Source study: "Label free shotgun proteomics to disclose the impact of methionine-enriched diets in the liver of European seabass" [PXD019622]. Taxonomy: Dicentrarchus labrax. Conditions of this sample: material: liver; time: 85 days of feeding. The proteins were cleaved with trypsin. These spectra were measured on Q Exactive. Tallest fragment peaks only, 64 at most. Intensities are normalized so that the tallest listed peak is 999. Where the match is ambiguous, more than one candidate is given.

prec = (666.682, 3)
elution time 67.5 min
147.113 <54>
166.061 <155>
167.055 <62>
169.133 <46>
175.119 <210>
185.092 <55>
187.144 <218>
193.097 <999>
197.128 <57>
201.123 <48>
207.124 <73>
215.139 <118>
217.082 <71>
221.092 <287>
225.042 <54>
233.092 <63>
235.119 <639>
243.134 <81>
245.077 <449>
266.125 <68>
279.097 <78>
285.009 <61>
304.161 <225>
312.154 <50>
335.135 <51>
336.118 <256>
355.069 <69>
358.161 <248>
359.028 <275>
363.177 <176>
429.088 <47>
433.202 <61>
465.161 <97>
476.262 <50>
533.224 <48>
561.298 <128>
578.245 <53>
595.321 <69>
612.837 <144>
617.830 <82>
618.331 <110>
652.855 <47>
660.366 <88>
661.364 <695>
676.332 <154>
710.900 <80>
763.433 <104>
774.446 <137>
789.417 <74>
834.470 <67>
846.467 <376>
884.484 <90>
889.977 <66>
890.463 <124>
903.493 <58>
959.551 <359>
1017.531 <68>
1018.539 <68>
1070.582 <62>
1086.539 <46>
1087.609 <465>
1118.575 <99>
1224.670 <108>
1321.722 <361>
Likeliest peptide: GYDELVPHQISVVKEER - 99%
PTMs: none | Formula: C88H140N24O29 | Intensity explained: 73% | Backbone bonds with an ion: 14 of 16 | Source protein: Glycogen debranching enzyme (agla, A0A8C4DB78) | Residues: 667-683 | Protein's organism: Dicentrarchus labrax | Neutral mass: 1997.024 Da | Order taken from the database: G1-Y2, S11-V12
Interpreted peaks:
175.119 y1
304.161 y2
433.202 y3
561.298 y4
660.366 y5
846.467 y7
959.551 y8
1087.609 y9
1224.670 y10
612.837 y10²⁺
1321.722 y11
661.364 y11²⁺
710.900 y12²⁺
221.092 b2
336.118 b3
465.161 b4
578.245 b5
1070.582 y9-NH3
652.855 y11-NH3²⁺
193.097 a2
169.133 internal-VP-CO
197.128 internal-VP
201.123 internal-IS
207.124 internal-PH-CO
215.139 internal-EL-CO
217.082 internal-DE-CO
235.119 internal-PH
243.134 internal-EL
245.077 internal-DE
266.125 internal-HQ
279.097 internal-YD
358.161 internal-DEL
363.177 internal-PHQ
476.262 internal-PHQI